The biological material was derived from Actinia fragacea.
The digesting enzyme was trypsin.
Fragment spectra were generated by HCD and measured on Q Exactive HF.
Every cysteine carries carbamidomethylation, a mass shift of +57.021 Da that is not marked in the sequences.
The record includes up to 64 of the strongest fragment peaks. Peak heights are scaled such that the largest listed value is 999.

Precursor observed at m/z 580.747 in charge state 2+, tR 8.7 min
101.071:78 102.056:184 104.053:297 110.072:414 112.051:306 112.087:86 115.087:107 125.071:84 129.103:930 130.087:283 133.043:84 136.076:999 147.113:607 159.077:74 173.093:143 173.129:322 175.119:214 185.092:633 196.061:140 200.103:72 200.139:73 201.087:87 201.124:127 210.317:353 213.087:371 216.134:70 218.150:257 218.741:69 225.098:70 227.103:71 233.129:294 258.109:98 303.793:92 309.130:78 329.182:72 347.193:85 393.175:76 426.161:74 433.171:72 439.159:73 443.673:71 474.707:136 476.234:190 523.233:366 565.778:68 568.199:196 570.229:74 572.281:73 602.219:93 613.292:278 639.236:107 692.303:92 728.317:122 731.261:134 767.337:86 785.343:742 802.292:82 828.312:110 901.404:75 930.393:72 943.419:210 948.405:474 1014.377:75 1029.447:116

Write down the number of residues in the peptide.
10 residues.

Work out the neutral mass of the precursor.
1159.479 Da = 2 × (m/z − 1.00728).

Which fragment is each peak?
147.113 y(1) +K | 218.150 y(2) +A | 347.193 y(3) +E | 476.234 y(4) +E | 613.292 y(5) +H | 728.317 y(6) +D | 785.343 y(7) +G | 393.175 y(7)^2 | 948.405 y(8) +Y | 474.707 y(8)^2 | 523.233 y(9)^2 +P | 213.087 b(2) +DP | 433.171 b(4) +YG | 1014.377 b(9) | 129.103 y(1)-H2O | 130.087 y(1)-NH3 | 200.139 y(2)-H2O | 201.124 y(2)-NH3 | 329.182 y(3)-H2O | 767.337 y(7)-H2O | 930.393 y(8)-H2O | 185.092 a(2) | 173.093 int EA-CO | 201.087 int EA | 439.159 int GDHE | 570.229 int PYGDH | 102.056 imm. E | 110.072 imm. H | 136.076 imm. Y

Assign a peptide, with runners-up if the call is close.
  DPYGDHEEAK: high

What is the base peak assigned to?
Ion: imm. Y. m/z: 136.076. Corresponds to the immonium ion of tyrosine.

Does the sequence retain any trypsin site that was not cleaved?
No.